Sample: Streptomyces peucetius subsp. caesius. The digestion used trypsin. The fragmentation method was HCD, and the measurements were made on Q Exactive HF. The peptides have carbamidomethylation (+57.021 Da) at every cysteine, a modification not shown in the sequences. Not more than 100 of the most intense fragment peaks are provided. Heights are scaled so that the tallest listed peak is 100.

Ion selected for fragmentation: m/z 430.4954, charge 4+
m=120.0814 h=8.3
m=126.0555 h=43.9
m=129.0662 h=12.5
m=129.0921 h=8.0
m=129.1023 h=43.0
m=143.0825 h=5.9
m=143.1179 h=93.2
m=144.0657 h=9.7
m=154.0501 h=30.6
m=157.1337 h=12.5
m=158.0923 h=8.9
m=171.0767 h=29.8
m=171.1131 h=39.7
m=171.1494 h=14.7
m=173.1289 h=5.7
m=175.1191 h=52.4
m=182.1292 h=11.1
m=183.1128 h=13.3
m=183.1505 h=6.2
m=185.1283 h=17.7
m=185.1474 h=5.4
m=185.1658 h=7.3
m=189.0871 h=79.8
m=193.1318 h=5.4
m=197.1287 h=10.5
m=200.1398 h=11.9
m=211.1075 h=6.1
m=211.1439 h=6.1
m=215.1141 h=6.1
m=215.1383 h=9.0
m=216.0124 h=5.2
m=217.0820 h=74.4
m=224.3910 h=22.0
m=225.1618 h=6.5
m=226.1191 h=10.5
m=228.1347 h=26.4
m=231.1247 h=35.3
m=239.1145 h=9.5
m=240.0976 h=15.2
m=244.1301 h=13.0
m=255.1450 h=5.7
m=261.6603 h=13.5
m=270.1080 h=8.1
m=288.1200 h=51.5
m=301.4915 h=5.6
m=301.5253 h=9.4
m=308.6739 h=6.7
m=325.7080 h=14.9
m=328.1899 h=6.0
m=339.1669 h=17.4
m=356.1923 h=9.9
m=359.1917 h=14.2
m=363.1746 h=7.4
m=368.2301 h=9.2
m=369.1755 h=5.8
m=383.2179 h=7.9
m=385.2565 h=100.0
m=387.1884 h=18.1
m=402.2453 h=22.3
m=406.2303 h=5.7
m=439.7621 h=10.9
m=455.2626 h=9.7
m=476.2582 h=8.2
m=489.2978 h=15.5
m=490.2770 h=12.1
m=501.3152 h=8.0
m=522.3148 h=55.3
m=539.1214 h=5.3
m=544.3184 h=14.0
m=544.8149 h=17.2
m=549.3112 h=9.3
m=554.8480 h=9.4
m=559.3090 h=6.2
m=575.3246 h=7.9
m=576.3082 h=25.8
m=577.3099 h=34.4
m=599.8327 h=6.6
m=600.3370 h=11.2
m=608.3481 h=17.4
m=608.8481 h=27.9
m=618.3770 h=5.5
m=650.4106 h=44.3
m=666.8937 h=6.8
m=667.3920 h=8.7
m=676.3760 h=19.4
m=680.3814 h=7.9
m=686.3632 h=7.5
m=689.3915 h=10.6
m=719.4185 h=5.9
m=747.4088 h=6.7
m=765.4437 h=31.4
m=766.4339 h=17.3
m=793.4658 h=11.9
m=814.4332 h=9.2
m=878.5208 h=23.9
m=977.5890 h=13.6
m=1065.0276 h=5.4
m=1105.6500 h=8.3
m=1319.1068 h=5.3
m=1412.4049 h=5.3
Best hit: SEAVVQQVLDKHPIR [very high, 99%]
PTMs: none | Bonds covered: 11 of 14 | Species: Streptomyces peucetius | Neutral mass: 1717.952 Da | Residues the ladder does not order: S1-E2, V5-Q6, P13-I14
Marked peaks: 143.12 internal AV-CO, 158.09 y(1)-NH3, 171.11 internal AV, 175.12 y(1), 183.15 internal PI-CO, 189.09 a(2), 193.13 y(3)^2, 200.14 internal VQ-CO, 211.14 internal PI, 217.08 b(2), 228.13 internal VQ, 244.13 internal DK, 261.66 y(4)^2, 270.11 b(3)-H2O, 288.12 b(3), 325.71 y(5)^2, 328.19 internal VLD, 356.19 internal VQQ, 359.19 a(4), 368.23 y(3)-NH3, 369.18 b(4)-H2O, 383.22 y(6)^2, 385.26 y(3), 387.19 b(4), 439.76 y(7)^2, 455.26 internal VVQQ, 489.30 y(8)^2, 522.31 y(4), 544.32 y(9)-H2O^2, 544.81 y(9)-NH3^2, 608.35 y(10)-H2O^2, 608.85 y(10)-NH3^2, 650.41 y(5), 666.89 y(11)^2, 667.39 y(11)^2 M+1, 765.44 y(6), 878.52 y(7), 977.59 y(8), 1105.65 y(9)